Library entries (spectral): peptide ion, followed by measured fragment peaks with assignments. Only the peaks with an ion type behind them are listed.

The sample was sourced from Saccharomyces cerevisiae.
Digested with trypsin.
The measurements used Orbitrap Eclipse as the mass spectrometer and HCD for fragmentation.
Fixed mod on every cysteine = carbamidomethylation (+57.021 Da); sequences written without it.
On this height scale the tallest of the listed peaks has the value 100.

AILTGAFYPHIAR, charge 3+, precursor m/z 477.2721
136.076=16 "imm(Y)"
157.134=68 "a2+"
159.077=10 "internal-TG"
175.120=16 "y1+"
185.129=24 "b2+"
187.145=14 "internal-LT-CO"
199.181=12 "internal-IL-CO"
215.140=10 "internal-LT"
227.176=5 "internal-IL"
230.115=14 "internal-TGA"
235.120=6 "internal-PH"
246.157=4 "y2+"
248.654=10 "y4++"
254.151=8 "internal-LTG-H2O"
272.161=4 "internal-LTG"
276.135=9 "internal-GAF"
297.181=15 "y5++"
298.214=3 "b3+"
359.241=9 "y3+"
377.183=6 "internal-TGAF"
378.711=5 "y6++"
452.247=5 "y7++"
496.300=7 "y4+"
516.276=6 "y9++"
566.800=6 "y10++"
576.326=4 "y5-NH3+"
593.353=100 "y5+"
614.336=5 "y11-H2O++"
756.415=30 "y6+"
903.484=24 "y7+"
974.522=5 "y8+"
1031.543=21 "y9+"
1132.589=5 "y10+"
Match confidence: almost certain

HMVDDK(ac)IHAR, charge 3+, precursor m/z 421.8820
126.092=80 "imm(K(ac)-NH3)"
158.093=15 "y1-NH3+"
175.120=100 "y1+"
192.112=14 "y3++"
241.112=7 "a2+"
246.157=31 "y2+"
269.108=31 "b2+"
350.166=10 "b3-H2O+"
366.190=13 "y3-NH3+"
368.176=7 "b3+"
383.216=59 "y3+"
401.168=7 "internal-DDK(ac)"
483.203=6 "b4+"
496.300=31 "y4+"
598.232=11 "b5+"
666.406=12 "y5+"
768.336=9 "b6+"
781.433=11 "y6+"
896.460=35 "y7+"
Match confidence: almost certain

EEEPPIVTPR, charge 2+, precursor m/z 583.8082
175.119=9 "y1+"
181.098=2 "internal-TP-H2O"
183.150=6 "internal-PI-CO"
199.108=2 "internal-TP"
209.093=2 "internal-EP-H2O"
211.145=3 "internal-PI"
227.103=6 "internal-EP"
231.098=13 "a2+"
241.083=19 "b2-H2O+"
259.093=13 "b2+"
272.173=9 "y2+"
308.198=2 "internal-PPI"
341.717=28 "y6++"
370.126=3 "b3-H2O+"
373.220=17 "y3+"
388.136=2 "b3+"
390.243=100 "y7++"
407.266=2 "internal-PPIV"
467.178=4 "b4-H2O+"
472.289=21 "y4+"
682.426=49 "y6+"
779.478=56 "y7+"
890.510=3 "y8-H2O+"
908.521=9 "y8+"
Match confidence: almost certain

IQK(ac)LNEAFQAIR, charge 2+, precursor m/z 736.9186
126.092=36 "imm(K(ac)-NH3)"
143.118=3 "imm(K(ac))"
175.120=17 "y1+"
214.156=3 "a2+"
225.124=10 "b2-NH3+"
242.151=24 "b2+"
256.203=14 "internal-K(ac)L-CO"
284.198=6 "internal-K(ac)L"
288.204=7 "y2+"
299.173=10 "internal-QK(ac)"
359.241=11 "y3+"
394.246=3 "b3-H2O+"
395.230=4 "b3-NH3+"
398.241=5 "internal-K(ac)LN"
412.257=61 "b3+"
470.274=2 "y4-NH3+"
487.300=13 "y4+"
525.341=4 "b4+"
527.285=3 "internal-K(ac)LNE"
616.345=3 "y10++"
634.369=23 "y5+"
671.369=24 "y11-H2O++"
680.374=4 "y11++"
705.406=35 "y6+"
816.437=3 "y7-H2O+"
834.449=26 "y7+"
930.479=4 "y8-H2O+"
931.468=6 "y8-NH3+"
948.491=98 "y8+"
1044.552=5 "y9-NH3+"
1061.576=91 "y9+"
1214.658=5 "y10-NH3+"
1231.682=100 "y10+"
1342.712=5 "y11-NH3+"
Match confidence: almost certain